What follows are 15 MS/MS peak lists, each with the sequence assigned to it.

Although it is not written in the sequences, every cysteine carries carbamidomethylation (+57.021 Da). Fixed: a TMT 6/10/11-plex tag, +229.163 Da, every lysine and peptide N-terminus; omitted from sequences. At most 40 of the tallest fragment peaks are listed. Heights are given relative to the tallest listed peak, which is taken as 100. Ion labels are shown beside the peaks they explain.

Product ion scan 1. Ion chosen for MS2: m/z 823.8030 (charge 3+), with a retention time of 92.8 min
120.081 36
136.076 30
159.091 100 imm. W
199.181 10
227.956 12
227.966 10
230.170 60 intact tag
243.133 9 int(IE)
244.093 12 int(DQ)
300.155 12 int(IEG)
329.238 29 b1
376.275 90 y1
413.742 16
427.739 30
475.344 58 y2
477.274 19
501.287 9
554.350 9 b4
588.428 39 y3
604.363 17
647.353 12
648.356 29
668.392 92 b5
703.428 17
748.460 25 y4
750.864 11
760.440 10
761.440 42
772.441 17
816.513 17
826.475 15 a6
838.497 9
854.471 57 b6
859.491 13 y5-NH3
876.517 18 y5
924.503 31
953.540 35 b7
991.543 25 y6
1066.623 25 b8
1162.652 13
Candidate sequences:
1. VPAGNWVLIEGIDQCIVK [0.99]
Modifications: only the fixed ones
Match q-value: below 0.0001
Neutral mass: 2468.387 Da
Residues the ladder does not order: P2-G4, I9-I12

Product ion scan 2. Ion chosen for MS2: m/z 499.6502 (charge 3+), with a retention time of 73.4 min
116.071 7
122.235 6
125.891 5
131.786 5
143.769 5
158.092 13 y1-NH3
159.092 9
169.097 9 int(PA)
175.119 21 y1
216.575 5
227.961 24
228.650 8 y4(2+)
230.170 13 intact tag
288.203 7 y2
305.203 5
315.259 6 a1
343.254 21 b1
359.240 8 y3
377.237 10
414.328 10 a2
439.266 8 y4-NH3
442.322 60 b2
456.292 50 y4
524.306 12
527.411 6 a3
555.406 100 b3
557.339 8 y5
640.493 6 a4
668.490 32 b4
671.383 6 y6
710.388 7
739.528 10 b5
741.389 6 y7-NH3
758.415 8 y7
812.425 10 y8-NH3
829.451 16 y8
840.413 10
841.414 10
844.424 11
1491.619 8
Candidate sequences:
1. LVLIASNTPALR [0.99]
Modifications: only the fixed ones
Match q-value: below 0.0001
Neutral mass: 1495.929 Da
Residues the ladder does not order: none

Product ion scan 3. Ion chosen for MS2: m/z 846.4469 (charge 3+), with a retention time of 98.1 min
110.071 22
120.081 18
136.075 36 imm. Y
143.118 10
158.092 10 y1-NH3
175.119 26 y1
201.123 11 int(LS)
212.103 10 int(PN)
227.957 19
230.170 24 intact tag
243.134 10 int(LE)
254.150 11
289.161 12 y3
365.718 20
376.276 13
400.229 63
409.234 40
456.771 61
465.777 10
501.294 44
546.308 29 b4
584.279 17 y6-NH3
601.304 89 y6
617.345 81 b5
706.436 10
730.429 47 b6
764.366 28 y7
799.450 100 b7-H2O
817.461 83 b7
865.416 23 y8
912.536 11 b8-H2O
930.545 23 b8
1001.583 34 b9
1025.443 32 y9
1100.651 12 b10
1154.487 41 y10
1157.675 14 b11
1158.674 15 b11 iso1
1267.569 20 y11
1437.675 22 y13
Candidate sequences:
1. STGAALSIAVGLLECTYPNTGGR [0.99]
Modifications: only the fixed ones
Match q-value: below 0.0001
Neutral mass: 2536.319 Da
Residues the ladder does not order: S1-A4, P18-T20

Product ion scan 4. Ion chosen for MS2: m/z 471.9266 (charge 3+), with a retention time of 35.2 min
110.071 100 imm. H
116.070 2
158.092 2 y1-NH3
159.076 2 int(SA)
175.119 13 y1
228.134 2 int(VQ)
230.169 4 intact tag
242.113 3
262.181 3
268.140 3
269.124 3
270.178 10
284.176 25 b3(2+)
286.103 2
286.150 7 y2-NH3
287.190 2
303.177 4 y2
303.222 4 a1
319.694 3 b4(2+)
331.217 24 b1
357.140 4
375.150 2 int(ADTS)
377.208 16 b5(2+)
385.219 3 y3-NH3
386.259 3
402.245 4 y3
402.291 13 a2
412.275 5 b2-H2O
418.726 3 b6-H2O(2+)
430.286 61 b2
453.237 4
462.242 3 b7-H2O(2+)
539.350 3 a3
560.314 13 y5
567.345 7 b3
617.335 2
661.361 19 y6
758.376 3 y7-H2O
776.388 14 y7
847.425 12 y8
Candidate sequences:
1. TVHADTSAVQR [0.99]
Modifications: only the fixed ones
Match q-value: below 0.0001
Neutral mass: 1412.758 Da
Residues the ladder does not order: S7-A8

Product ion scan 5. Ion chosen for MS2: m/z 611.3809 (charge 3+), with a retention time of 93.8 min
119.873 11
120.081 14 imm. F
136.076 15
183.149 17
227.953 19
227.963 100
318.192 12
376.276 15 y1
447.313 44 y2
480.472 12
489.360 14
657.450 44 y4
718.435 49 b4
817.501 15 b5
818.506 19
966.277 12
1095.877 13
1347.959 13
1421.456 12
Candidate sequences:
1. ILDFVATSVPIAK [0.90]
Modifications: only the fixed ones
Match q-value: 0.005
Neutral mass: 1831.121 Da
Residues the ladder does not order: I1-F4, A6-V9, P10-I11

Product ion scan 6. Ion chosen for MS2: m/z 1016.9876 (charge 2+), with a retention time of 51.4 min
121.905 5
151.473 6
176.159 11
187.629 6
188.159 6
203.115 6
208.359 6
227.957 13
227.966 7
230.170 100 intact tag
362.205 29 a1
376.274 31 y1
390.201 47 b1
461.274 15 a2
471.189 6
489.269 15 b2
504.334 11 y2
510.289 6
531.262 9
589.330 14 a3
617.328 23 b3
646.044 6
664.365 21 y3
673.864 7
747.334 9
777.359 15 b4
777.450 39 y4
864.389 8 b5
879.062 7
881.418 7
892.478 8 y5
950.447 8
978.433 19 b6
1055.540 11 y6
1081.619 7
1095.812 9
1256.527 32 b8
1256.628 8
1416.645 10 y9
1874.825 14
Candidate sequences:
1. CVQCSNYDLCQK [0.99]
Modifications: only the fixed ones
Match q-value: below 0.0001
Neutral mass: 2031.961 Da
Residues the ladder does not order: none

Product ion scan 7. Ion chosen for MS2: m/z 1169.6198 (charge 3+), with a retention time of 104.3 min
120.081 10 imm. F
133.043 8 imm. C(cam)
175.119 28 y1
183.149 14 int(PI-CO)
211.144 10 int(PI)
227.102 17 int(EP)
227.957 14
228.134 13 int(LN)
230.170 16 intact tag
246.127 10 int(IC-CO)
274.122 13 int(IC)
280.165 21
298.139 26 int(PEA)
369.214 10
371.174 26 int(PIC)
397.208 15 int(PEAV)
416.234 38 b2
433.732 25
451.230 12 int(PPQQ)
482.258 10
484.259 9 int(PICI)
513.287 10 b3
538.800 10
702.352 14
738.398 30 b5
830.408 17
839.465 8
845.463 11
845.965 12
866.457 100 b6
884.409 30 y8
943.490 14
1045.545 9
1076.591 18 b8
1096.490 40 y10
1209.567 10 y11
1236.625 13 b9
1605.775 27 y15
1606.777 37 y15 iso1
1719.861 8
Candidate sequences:
1. GEPPQQPICILNIVLPEAVIPDSTTAFSDR [0.90]
Modifications: only the fixed ones
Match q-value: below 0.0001
Neutral mass: 3505.838 Da
Residues the ladder does not order: G1-E2, P4-Q5, P7-I8, I10-L15, P16-V19, P21-D22, S23-D29

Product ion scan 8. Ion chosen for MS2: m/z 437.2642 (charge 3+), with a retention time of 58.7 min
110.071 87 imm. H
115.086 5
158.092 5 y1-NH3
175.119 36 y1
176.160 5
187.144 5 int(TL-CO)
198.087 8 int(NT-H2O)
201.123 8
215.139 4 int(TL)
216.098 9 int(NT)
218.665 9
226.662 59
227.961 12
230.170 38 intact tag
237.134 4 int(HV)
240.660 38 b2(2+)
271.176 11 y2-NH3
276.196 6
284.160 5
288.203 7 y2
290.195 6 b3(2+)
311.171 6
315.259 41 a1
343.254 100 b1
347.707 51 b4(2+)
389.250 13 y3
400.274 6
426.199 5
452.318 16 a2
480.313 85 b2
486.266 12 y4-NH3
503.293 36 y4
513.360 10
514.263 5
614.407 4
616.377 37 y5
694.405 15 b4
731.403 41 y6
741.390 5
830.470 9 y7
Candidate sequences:
1. IHVDINTLR [0.99]
Modifications: only the fixed ones
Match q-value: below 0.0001
Neutral mass: 1308.771 Da
Residues the ladder does not order: none

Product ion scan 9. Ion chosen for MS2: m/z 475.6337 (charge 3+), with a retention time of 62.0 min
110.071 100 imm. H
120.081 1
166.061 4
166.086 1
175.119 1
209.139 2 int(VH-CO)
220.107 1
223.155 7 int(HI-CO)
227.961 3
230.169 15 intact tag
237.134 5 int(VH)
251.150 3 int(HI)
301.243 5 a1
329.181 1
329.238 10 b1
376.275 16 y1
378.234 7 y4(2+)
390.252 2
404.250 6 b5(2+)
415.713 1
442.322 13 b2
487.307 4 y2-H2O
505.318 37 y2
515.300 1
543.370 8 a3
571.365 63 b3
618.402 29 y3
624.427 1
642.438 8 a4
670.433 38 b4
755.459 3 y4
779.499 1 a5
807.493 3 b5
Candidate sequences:
1. VLEVHIEK [0.99]
Modifications: only the fixed ones
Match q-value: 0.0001
Neutral mass: 1423.879 Da
Residues the ladder does not order: none

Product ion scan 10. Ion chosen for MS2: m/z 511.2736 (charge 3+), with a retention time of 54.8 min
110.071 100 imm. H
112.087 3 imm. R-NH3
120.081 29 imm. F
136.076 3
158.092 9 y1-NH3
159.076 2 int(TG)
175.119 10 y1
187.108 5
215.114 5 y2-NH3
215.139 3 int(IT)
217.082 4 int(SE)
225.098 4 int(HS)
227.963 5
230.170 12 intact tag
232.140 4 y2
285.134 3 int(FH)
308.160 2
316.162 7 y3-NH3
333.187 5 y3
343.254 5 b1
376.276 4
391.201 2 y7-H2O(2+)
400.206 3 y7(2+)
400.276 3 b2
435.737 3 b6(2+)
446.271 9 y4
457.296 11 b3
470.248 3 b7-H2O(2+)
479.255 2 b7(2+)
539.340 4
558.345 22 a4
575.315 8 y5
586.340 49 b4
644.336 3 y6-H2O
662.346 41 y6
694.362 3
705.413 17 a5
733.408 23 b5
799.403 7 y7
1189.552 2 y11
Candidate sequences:
1. LGGEFHSEITGR [0.99]
Modifications: only the fixed ones
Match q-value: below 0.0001
Neutral mass: 1530.799 Da
Residues the ladder does not order: none

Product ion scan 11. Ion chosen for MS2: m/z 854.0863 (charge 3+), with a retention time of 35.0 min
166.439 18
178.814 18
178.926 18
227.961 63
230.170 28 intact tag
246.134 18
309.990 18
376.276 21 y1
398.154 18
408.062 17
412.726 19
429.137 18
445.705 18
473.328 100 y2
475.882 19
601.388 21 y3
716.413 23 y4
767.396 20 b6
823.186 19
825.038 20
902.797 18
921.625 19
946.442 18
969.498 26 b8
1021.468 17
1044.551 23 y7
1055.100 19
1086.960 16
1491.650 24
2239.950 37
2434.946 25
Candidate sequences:
1. HATGNGTTGNGTAM[Oxidation]NDVDQPK [0.90]
Modifications: oxidation on M14
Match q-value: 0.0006
Neutral mass: 2559.237 Da
Residues the ladder does not order: H1-G6, G9-M14, N15-V17

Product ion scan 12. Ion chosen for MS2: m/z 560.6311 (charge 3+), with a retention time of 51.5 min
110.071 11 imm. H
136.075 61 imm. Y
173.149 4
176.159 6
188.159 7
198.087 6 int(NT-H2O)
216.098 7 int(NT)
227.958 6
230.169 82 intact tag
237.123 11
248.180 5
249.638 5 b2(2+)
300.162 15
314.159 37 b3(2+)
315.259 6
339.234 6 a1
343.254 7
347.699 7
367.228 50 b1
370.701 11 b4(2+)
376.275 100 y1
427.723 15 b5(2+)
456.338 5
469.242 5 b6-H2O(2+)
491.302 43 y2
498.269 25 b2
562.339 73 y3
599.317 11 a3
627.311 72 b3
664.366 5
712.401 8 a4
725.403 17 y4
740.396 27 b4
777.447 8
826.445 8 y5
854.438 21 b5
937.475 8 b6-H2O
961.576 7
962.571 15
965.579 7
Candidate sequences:
1. HMELNTYADK [0.99]
Modifications: only the fixed ones
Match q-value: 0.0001
Neutral mass: 1678.871 Da
Residues the ladder does not order: none

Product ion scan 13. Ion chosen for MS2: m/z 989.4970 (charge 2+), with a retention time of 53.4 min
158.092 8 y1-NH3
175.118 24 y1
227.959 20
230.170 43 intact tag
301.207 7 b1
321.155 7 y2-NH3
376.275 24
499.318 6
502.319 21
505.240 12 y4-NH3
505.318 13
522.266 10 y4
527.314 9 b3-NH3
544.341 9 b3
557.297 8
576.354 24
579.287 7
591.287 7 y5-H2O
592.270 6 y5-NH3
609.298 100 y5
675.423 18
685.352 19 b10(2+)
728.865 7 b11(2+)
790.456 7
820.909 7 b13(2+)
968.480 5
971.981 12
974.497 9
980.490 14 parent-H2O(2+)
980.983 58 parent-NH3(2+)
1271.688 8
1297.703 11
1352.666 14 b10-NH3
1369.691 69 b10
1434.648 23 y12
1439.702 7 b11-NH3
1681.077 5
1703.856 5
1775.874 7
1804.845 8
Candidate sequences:
1. ASRPYSSYLDSPSYR [0.90]
Modifications: only the fixed ones
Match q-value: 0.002
Neutral mass: 1976.979 Da
Residues the ladder does not order: S2-R3, P4-D10, P12-S13

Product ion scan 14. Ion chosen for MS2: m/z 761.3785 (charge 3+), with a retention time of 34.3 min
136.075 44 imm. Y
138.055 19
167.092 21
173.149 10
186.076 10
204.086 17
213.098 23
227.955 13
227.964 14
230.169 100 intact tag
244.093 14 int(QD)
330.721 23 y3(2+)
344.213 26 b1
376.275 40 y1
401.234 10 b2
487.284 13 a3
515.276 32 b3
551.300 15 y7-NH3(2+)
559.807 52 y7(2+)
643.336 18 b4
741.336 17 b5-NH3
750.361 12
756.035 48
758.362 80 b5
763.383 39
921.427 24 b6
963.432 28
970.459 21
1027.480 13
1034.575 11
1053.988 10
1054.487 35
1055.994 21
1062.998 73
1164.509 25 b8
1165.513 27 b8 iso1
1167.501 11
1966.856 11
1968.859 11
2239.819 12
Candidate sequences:
1. NGNQDYQDQSNEQRK [0.99]
Modifications: only the fixed ones
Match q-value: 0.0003
Neutral mass: 2281.114 Da
Residues the ladder does not order: Q7-D8, Q9-E12, Q13-R14

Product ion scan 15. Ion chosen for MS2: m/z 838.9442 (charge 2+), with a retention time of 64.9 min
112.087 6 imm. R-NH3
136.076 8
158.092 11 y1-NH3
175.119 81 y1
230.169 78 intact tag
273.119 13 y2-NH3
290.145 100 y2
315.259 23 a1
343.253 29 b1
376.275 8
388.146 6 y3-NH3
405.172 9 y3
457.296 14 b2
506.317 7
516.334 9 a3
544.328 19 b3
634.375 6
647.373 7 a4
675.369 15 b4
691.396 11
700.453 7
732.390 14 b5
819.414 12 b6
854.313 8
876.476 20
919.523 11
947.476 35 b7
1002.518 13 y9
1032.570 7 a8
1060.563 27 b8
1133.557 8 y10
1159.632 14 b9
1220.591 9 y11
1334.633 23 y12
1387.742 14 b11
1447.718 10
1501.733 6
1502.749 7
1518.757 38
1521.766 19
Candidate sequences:
1. LNSMGSQLVIDDR [0.99]
Modifications: only the fixed ones
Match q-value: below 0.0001
Neutral mass: 1675.874 Da
Residues the ladder does not order: none

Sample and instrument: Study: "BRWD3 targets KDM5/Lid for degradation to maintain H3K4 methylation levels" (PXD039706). The biological material was derived from Drosophila melanogaster. Experimental condition: material: embryos; time: 18-24 h after egg laying; extract: anti-HA immunoprecipitation; mixed conditions: BRWD3-HA IP and Oregon-R control IP, 3 replicates each. The peptides come from proteins digested with trypsin. Instrument: Orbitrap Fusion, HCD.